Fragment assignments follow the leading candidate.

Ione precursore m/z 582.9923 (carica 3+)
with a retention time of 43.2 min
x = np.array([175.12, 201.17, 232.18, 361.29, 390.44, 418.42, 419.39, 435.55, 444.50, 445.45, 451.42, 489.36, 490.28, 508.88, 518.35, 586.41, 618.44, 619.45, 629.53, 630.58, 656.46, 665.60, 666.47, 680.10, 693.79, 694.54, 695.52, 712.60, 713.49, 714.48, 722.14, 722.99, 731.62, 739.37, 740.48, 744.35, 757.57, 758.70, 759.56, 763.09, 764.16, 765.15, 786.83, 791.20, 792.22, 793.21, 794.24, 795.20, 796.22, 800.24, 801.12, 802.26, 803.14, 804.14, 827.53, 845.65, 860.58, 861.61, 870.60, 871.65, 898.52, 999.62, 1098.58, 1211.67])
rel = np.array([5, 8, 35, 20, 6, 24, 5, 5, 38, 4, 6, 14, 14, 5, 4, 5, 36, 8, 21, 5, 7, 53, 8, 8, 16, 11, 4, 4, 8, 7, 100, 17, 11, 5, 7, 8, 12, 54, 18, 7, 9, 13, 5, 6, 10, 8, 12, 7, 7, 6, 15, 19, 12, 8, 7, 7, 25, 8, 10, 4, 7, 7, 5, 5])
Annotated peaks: y1 = 175.12 | y2 = 232.18 | y3 = 361.29 | a1 = 390.44 | b1 = 418.42 | b1 M+1 = 419.39 | y7++ = 444.50 | b2 = 489.36 | y4 = 490.28 | y8++ = 508.88 | b3 = 618.44 | b3 M+1 = 619.45 | b8++ = 629.53 | y11-H2O++ = 656.46 | y11++ = 665.60 | b9++ = 693.79 | b4-H2O = 713.49 | b4 = 731.62 | b10++ = 758.70 | b5 = 860.58 | b5 M+1 = 861.61
What it could be: {"(+304.21)-IAELEIQREEGR": "firm"}
Modified residues: an iTRAQ 8-plex tag on the N-terminus
Monoisotopic mass: 1745.9579 Da
Error: -1.6 ppm
Intensity explained: 48%
Protein match: Ecotropic viral integration site 5-like (Evi5l, A0A0G2K1A4)
Position in protein: 680-691
Observed mass: 1745.955 Da

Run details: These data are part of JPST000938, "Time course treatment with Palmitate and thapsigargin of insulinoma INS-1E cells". The analysed material came from Rattus rattus. The peptides come from proteins digested with trypsin. The fragmentation method was CID, and the measurements were made on LTQ Orbitrap Velos. Fragment m/z values are accurate only to about 0.5.